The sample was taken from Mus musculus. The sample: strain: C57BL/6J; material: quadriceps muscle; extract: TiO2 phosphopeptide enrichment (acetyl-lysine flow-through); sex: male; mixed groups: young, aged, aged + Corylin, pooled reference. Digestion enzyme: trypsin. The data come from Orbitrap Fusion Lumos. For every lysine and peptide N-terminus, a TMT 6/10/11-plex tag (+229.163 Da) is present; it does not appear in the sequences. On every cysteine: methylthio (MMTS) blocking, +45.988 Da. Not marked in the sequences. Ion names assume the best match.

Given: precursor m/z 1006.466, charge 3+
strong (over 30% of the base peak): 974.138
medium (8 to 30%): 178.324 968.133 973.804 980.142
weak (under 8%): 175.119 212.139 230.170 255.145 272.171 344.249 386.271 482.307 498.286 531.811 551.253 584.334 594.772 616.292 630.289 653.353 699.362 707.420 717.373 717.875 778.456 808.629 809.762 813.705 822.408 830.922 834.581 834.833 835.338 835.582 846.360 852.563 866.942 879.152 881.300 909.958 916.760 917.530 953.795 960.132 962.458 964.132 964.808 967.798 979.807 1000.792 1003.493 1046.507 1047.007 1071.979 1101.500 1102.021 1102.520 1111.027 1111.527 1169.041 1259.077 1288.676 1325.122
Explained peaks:
175.119 y(1)
272.171 y(2)
482.307 y(4)
707.420 y(6)
778.456 y(7)
531.811 y(10)^2
653.353 y(13)^2
717.875 y(14)^2
830.922 y(16)^2
909.958 y(18)^2
386.271 b(1)
717.373 b(4)
255.145 y(2)-NH3
917.530 y(8)-NH3
1288.676 y(13)-NH3
822.408 y(16)-NH3^2
1102.021 y(22)-H3PO4^2
498.286 b(2)-NH3
584.334 b(3)-H2O
699.362 b(4)-H2O
1101.500 b(8)-H3PO4
551.253 b(8)-H3PO4^2
594.772 b(9)-H3PO4^2
630.289 b(10)-H3PO4^2
973.804 p-H3PO4^3
1000.792 p-NH3^3
230.170 whole tag
Candidate: RESDES(+79.97)GESAPEEGGEGARAPQPIPR 0.65; RES(+79.97)DESGESAPEEGGEGARAPQPIPR 0.30
Precursor neutral mass: 3016.376 Da